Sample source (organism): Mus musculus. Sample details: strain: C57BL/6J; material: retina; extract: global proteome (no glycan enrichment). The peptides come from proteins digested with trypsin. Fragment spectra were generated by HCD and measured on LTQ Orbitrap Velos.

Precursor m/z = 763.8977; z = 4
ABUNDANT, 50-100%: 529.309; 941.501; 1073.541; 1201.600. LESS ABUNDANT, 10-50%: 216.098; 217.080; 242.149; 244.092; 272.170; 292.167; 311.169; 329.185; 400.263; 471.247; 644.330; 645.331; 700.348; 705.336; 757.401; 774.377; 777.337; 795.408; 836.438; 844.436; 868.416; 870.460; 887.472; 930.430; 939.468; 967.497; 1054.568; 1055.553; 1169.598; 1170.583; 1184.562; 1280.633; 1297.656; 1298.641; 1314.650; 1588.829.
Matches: {"LM[Oxidation]NETTAVALAYGIYKQDLPSLDEKPR": 0.90}
Elemental formula: C135H218N34O44S
Precursor error: +1.0 ppm
Matched intensity: 47%
Cleavages seen: 12 of 26
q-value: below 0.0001
From protein: Heat shock 70 kDa protein 4L (Hspa4l, P48722)
Protein positions: 170-196
Protein's organism: Mus musculus
Neutral mass: 3051.562 Da
Assigned peaks: 242.149 internal AVA | 272.170 y2 | 311.169 b3-CH4SO | 400.263 y3 | 471.247 y8++ | 529.309 y4 | 644.330 y5 | 757.401 y6 | 777.337 b7 | 844.436 y7 | 930.430 b9-NH3 | 941.501 y8 | 1054.568 y9 | 1169.598 y10 | 1280.633 y11-NH3 | 1297.656 y11 | 1588.829 y13